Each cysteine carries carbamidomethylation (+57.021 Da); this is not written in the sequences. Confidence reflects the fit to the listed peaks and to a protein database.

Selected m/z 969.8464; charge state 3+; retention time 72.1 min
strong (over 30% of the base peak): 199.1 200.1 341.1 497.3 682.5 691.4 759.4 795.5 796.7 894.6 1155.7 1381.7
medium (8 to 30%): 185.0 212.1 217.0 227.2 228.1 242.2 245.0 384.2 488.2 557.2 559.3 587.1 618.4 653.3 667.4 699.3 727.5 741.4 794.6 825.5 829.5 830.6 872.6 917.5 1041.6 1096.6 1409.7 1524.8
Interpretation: LLGFGSALLDNVDPNPENFVGAGIIQTK[+8.0142], probable
Intensity explained: 55%
Bond coverage: 12 of 27
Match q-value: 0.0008
From protein: AP-2 complex subunit alpha-1 (AP2A1, O95782)
Position in protein: 908-935
Taxon: Homo sapiens
Observed mass: 2906.517 Da
Residues whose order the peaks leave open: G3-G5, S6-L8, D10-N15, P16-E17, G21-A22, G23-I24, Q26-K28
Fragment matches:
  199.1 a2
  227.2 b2
  384.2 y3
  488.2 b5
  497.3 y4
  557.2 b6-H2O
  618.4 a7
  667.4 y6
  691.4 y13^2
  741.4 b8-H2O
  759.4 b8
  795.5 y8
  796.7 y8 iso1
  872.6 b9
  894.6 y9
  1041.6 y10
  1155.7 y11
  1381.7 y13

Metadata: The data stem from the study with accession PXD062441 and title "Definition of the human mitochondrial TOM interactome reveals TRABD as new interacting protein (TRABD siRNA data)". Taxon: Homo sapiens. Digestion of the proteins employed trypsin. Fragmentation: HCD; instrument: Orbitrap Ascend. MS2 resolution: low (0.5 m/z tolerance).